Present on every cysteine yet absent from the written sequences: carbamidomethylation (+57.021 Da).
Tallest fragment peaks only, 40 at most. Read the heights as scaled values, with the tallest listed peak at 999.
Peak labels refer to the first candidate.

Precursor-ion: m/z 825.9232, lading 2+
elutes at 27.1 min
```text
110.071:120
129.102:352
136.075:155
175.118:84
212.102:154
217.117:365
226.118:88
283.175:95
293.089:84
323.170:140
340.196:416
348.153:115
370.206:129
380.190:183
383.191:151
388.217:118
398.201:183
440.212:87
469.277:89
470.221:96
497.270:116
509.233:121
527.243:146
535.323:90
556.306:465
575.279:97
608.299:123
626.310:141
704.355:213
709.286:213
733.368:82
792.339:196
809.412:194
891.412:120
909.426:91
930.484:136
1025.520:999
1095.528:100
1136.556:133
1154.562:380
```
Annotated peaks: y2 +PT (217.117) | y5 +PNK (556.306) | y10 (1025.520) | y11 +E (1154.562) | y14 2+ +PGV (704.355) | b5 (398.201) | b6 +V (497.270) | b7 +E (626.310) | b12 (1095.528) | y11-H2O (1136.556) | b3-H2O (226.118) | b4-H2O (323.170) | b5-H2O (380.190) | b7-H2O (608.299) | a5 (370.206) | a6 (469.277) | int(PN) (212.102) | int(PNK) (340.196) | int(PGVE) (383.191) | int(VEPN) (440.212) | int(PSGVE) (470.221)
Proposed sequence: VSGPGVEPSGVEPNKPT
Reliability: 0.90
Modified residues: none
Precursor mass error: +3.5 ppm
Bond coverage: 6 of 16
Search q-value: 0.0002
Cleavage: one end was not made by the enzyme

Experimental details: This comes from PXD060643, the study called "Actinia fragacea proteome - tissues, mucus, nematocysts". Source species: Actinia fragacea. Recorded for this sample: extract: SDT buffer protein extract, trypsin digest. enzyme=trypsin. Analysis was carried out on Q Exactive HF.